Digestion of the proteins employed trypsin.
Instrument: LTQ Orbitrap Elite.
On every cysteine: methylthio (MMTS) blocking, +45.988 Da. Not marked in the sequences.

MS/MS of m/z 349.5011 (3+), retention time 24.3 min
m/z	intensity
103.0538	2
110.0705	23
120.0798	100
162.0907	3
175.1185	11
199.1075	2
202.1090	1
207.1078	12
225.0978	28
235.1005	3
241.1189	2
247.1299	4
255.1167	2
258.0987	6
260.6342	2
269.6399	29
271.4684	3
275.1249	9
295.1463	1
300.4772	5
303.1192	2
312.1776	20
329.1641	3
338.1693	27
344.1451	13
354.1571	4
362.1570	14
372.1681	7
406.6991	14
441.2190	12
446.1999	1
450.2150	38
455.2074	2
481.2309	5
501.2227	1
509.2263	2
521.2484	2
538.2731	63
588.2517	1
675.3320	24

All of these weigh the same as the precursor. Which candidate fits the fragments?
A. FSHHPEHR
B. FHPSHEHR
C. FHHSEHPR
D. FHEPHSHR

A.

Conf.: secure
Annotated peaks: 110.0705 Imm-H, 120.0798 Imm-F, 175.1185 y1, 225.0978 int. SH, 247.1299 int. HH-CO, 255.1167 b4^2, 260.6342 y4-H2O^2, 269.6399 y4^2, 271.4684 y6^3, 275.1249 int. HH, 300.4772 y7^3, 312.1776 y2, 329.1641 y5-H2O^2, 338.1693 y5^2, 344.1451 int. SHH-H2O, 354.1571 b3-H2O, 362.1570 int. SHH, 372.1681 b3, 406.6991 y6^2, 441.2190 y3, 450.2150 y7^2, 481.2309 a4, 501.2227 int. HHPE, 509.2263 b4, 521.2484 y4-NH3, 538.2731 y4, 675.3320 y5